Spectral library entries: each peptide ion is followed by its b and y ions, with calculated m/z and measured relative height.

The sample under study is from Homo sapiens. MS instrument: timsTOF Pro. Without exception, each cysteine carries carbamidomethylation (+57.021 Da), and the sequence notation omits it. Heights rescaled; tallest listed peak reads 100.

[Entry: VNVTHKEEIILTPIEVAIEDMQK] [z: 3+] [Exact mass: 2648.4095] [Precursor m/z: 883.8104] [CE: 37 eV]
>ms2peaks
406.2119	46 = y3
469.2405	29 = b8^2
521.2388	65 = y4
525.7825	44 = b9^2
551.2936	66 = b5
582.3246	100 = b10^2
636.8289	66 = y11^2
638.8666	57 = b11^2
650.2814	44 = y5
687.3527	32 = y12^2
689.3904	45 = b12^2
743.8947	10 = y13^2
763.3655	38 = y6
834.4026	41 = y7
858.9802	34 = b15^2
908.5144	52 = b16^2
933.4710	32 = y8
944.0330	38 = b17^2
1050.5579	18 = b9
1062.5135	19 = y9
1122.6097	31 = b20^2
1163.6418	22 = b10
1175.5977	27 = y10
1272.6504	21 = y11
1275.6779	10 = y22^2
1373.6981	43 = y12
1377.7737	26 = b12

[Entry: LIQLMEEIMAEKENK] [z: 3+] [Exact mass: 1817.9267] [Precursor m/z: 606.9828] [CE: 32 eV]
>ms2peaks
261.1557	100 = y2
355.2340	36 = b3
390.1983	61 = y3
425.2104	54 = y7^2
468.3181	56 = b4
481.7524	45 = y8^2
518.2933	50 = y4
546.2737	70 = y9^2
599.3585	23 = b5
610.7950	56 = y10^2
647.3359	61 = y5
676.3152	37 = y11^2
715.3751	6 = b12^2
718.3730	31 = y6
732.8573	68 = y12^2
796.8866	51 = y13^2
849.4135	43 = y7
853.4286	30 = y14^2
962.4976	44 = y8
970.5278	24 = b8
1091.5402	45 = y9
1220.5828	49 = y10
1351.6232	12 = y11

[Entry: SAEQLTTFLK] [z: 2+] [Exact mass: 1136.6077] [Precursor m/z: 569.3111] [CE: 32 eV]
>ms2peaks
260.1969	41 = y2
407.2653	75 = y3
416.1776	45 = b4
508.3130	65 = y4
609.3607	100 = y5
722.4447	99 = y6
850.5033	69 = y7
979.5459	60 = y8

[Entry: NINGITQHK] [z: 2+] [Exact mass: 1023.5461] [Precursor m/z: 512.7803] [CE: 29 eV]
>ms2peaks
284.1717	96 = y2
412.2303	22 = y3
513.2780	75 = y4
683.3835	100 = y6
797.4265	98 = y7

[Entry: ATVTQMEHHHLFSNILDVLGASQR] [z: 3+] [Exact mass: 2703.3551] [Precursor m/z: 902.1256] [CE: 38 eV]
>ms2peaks
272.1605	64 = b3
373.2082	64 = b4
390.2096	70 = y3
518.2681	40 = y5
586.7669	68 = b10^2
631.3522	66 = y6
632.3073	62 = b6
643.3090	43 = b11^2
716.8431	74 = b12^2
730.4206	73 = y7
760.3592	66 = b13^2
761.3498	91 = b7
817.3806	81 = b14^2
845.4476	88 = y8
873.9227	69 = b15^2
898.4088	77 = b8
903.9841	95 = y16^2
930.4647	100 = b16^2
958.5316	62 = y9
1035.4677	38 = b9
1037.5123	32 = b18^2
1071.6157	48 = y10
1094.0544	40 = b19^2
1102.5551	88 = y19^2
1122.5652	52 = b20^2
1158.0837	53 = b21^2
1166.5844	61 = y20^2
1172.5266	73 = b10
1217.1083	38 = y21^2
1266.6425	50 = y22^2
1419.7590	6 = y13
1532.8431	36 = y14

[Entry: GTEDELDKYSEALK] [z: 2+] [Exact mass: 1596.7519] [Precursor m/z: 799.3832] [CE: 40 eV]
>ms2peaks
532.1885	100 = b5
547.3086	77 = y5
645.2726	65 = b6
710.3719	48 = y6
760.2996	76 = b7
838.4669	57 = y7
888.3945	43 = b8
953.4938	48 = y8
1051.4579	78 = b9
1066.5779	78 = y9
1138.4899	39 = b10
1195.6205	55 = y10
1310.6475	42 = y11
1338.5696	60 = b12

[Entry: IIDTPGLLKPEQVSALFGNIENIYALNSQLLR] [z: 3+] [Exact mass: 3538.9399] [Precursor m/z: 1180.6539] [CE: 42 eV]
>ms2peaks
597.3243	38 = b6
730.4206	42 = y6
823.4924	37 = b8
838.4851	48 = b16^2
843.5047	65 = y7
914.5418	37 = y8
940.5300	41 = b18^2
989.5414	79 = y17^2
1054.0935	62 = b20^2
1077.6051	87 = y9
1118.6149	6 = b21^2
1175.6362	100 = b22^2
1190.6892	42 = y10
1232.1783	24 = b23^2
1304.7321	19 = y11
1349.2285	49 = b25^2
1404.8097	31 = b13
1433.7747	29 = y12
1462.7920	30 = b27^2
1549.3558	46 = y28^2

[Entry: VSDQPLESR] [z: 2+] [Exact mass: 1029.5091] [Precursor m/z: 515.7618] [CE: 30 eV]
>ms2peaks
302.1347	23 = b3
391.1936	55 = y3
430.1932	37 = b4
504.2776	15 = y4
601.3304	100 = y5
640.3301	40 = b6
729.3890	30 = y6
844.4159	33 = y7
931.4479	29 = y8

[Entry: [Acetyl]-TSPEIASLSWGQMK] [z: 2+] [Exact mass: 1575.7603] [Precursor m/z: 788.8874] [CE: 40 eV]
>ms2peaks
328.1503	54 = b3
406.2119	44 = y3
457.1929	71 = b4
463.2333	63 = y4
570.2770	65 = b5
641.3141	52 = b6
649.3126	100 = y5
728.3461	43 = b7
736.3447	56 = y6
849.4287	47 = y7
928.4622	36 = b9
936.4608	44 = y8
1007.4979	73 = y9
1120.5819	66 = y10
1249.6245	83 = y11
1346.6772	37 = y12

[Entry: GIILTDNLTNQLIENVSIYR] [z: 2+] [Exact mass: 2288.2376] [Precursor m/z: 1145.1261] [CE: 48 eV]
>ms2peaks
284.1969	100 = b3
338.1823	83 = y2
397.2809	70 = b4
451.2664	51 = y3
498.3286	79 = b5
538.2984	64 = y4
613.3555	71 = b6
637.3668	69 = y5
727.3985	68 = b7
751.4097	88 = y6
840.4825	90 = b8
880.4523	75 = y7
941.5302	76 = b9
993.5364	97 = y8
1055.5731	44 = b10
1106.6205	48 = y9
1183.6317	48 = b11
1234.6790	71 = y10
1296.7158	55 = b12
1348.7219	22 = y11
1409.7998	44 = b13
1449.7697	49 = y12
1562.8536	56 = y13
1676.8966	44 = y14

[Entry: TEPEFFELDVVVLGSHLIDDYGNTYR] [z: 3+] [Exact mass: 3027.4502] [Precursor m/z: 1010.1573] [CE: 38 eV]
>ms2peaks
231.0975	100 = b2
328.1503	83 = b3
457.1929	53 = b4
553.2729	49 = y4
604.2613	74 = b5
727.3389	51 = y12^2
755.8497	63 = y13^2
1003.4116	31 = y8
1075.0498	40 = y19^2
1116.4956	27 = y9
1139.5712	75 = y20^2
1213.1053	43 = y21^2
1229.5797	37 = y10
1286.6395	57 = y22^2
1399.6873	31 = y24^2
1510.6921	42 = y13

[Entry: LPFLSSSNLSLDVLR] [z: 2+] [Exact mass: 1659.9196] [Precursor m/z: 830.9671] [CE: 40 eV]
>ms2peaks
288.2030	72 = y2
358.2125	71 = b3
387.2714	47 = y3
471.2966	29 = b4
502.2984	80 = y4
558.3286	56 = b5
645.3607	13 = b6
702.4145	32 = y6
815.4985	43 = y7
846.4356	64 = b8
929.5414	71 = y8
959.5197	6 = b9
1016.5735	35 = y9
1103.6055	28 = y10
1159.6357	61 = b11
1190.6376	100 = y11
1274.6627	42 = b12
1303.7216	52 = y12
1450.7900	28 = y13

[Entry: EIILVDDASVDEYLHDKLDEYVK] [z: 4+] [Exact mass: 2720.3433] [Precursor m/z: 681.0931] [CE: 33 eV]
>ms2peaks
469.3021	21 = b4
568.3705	29 = b5
653.3141	54 = y5
766.3981	25 = y6
776.3881	33 = y12^2
798.4244	28 = b7
833.9016	47 = y13^2
883.4358	58 = y14^2
894.4931	40 = y7
926.9518	30 = y15^2
1019.9838	34 = y17^2
1077.4973	26 = y18^2
1127.0315	28 = y19^2
1146.5790	19 = y9
1183.5735	100 = y20^2